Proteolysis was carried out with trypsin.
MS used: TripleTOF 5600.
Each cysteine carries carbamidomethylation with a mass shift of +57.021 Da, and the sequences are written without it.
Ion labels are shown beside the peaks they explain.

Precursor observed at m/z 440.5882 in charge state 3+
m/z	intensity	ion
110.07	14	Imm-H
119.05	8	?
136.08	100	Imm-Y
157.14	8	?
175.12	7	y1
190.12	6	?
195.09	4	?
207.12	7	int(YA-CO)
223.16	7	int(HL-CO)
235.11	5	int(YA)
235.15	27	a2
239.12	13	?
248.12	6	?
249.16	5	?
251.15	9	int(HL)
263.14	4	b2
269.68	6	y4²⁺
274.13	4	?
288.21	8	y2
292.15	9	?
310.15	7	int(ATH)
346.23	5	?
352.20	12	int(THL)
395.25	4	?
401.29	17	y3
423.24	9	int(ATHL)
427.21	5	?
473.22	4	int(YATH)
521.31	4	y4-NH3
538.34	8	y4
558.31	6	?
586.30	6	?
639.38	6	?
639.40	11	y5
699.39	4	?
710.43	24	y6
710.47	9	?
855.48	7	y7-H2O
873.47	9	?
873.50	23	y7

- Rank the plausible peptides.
  #1 YVALYATHLIR - 99%